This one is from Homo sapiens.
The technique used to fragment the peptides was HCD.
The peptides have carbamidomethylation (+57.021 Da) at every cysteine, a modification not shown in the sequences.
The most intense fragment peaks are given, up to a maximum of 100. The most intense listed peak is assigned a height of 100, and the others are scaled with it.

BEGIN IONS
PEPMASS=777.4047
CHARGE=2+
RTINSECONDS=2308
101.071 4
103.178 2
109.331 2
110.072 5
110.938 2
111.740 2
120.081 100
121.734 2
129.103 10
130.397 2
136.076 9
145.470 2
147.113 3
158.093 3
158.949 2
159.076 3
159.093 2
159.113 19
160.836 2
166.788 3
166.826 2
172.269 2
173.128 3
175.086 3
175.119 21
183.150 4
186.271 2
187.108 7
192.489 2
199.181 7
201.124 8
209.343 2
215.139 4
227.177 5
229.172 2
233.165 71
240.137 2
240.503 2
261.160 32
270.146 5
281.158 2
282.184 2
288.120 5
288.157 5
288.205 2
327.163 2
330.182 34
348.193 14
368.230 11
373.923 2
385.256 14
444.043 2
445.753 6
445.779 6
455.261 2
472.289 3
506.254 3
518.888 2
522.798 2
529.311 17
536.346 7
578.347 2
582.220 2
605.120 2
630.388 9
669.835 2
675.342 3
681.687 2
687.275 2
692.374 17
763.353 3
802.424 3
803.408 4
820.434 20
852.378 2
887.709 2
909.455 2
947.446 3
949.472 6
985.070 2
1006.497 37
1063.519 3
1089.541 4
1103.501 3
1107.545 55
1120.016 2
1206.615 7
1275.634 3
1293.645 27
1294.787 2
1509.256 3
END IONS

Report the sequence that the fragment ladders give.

Converting the precursor at m/z 777.4047 (2+) to neutral mass gives 1552.795 Da.

We read the y series from the C-terminus, starting from water plus a proton (19.018):
y1 175.119: +156.101 = R
y2 288.205: +113.086 = L/I
y3 385.256: +97.051 = P
y4 472.289: +87.033 = S
y5 529.311: +57.022 = G
y6 692.374: +163.063 = Y
y7 820.434: +128.060 = Q
y8 949.472: +129.038 = E
y9 1006.497: +57.025 = G
y10 1107.545: +101.048 = T
y11 1206.615: +99.070 = V
y12 1293.645: +87.030 = S
What is left from the last y ion to MH+: 260.16 = a mass that would fit F + L/I

b ions: N-terminus first, starting mass one proton (1.007):
b2 261.160: +260.153 = a mass that would fit F + L/I
b3 348.193: +87.033 = S

From these steps alone: {260.153}SVTGEQYGSPLR. Leu and Ile weigh the same, so both are written L.

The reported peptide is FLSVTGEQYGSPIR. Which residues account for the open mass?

260.153 Da is FL, whose residues add up to 260.152.
The whole peptide comes to 1552.789 Da, against 1552.795 measured.

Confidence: near certain, 99%
Marked peaks:
  101.071 imm. Q
  120.081 imm. F
  136.076 imm. Y
  158.093 y1-NH3+
  159.076 TG internal
  159.113 SV-CO internal
  173.128 LS-CO internal
  175.119 y1+
  187.108 SV internal
  201.124 LS internal
  233.165 a2+
  261.160 b2+
  270.146 SVT-H2O internal
  288.120 TGE internal
  288.157 SVT internal
  288.205 y2+
  330.182 b3-H2O+
  348.193 b3+
  368.230 y3-NH3+
  385.256 y3+
  455.261 y4-NH3+
  472.289 y4+
  529.311 y5+
  675.342 y6-NH3+
  692.374 y6+
  802.424 y7-H2O+
  803.408 y7-NH3+
  820.434 y7+
  949.472 y8+
  1006.497 y9+
  1089.541 y10-H2O+
  1107.545 y10+
  1206.615 y11+
  1275.634 y12-H2O+
  1293.645 y12+